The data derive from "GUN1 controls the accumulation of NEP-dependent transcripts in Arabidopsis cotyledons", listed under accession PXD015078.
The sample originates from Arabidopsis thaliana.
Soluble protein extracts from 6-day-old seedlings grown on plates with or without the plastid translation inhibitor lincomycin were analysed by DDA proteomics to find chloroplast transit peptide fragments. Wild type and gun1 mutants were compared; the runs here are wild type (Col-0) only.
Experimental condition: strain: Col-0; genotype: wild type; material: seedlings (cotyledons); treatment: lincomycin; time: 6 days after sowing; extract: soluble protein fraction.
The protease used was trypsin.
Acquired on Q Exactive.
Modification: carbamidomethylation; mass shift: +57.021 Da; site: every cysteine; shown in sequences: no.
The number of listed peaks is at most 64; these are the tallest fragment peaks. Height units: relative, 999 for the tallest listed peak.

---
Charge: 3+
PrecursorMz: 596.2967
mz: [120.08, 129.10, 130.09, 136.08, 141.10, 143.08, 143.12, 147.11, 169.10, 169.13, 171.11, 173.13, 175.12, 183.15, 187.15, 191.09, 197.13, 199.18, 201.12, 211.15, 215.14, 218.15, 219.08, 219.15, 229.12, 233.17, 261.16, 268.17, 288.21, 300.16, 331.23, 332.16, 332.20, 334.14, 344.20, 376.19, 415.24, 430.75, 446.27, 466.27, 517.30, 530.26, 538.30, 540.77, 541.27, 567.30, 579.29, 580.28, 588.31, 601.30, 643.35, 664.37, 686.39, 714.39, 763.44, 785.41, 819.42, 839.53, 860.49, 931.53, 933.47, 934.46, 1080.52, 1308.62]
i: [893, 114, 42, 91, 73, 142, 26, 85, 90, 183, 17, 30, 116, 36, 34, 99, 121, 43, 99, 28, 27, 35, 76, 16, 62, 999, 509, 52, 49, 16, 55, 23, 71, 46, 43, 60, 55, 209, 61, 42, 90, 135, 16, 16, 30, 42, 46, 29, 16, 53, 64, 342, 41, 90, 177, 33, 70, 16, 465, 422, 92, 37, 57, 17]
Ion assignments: 175.12 [y1+]; 288.21 [y2+]; 538.30 [y4+]; 819.42 [y7+]; 933.47 [y8+]; 1080.52 [y9+]; 540.77 [y9++]; 1308.62 [y11+]; 219.08 [b2+]; 588.31 [y10-H2O++]; 191.09 [a2+]; 376.19 [internal-FLD]; 120.08 [imm(F)]; 136.08 [imm(Y)]
Likeliest peptide: SMFLDLFNGSHSYLR, 99%
Precursor mass error: +9.7 ppm | Cleavages seen: 8 of 14 | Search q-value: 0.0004 | Observed mass: 1785.868 Da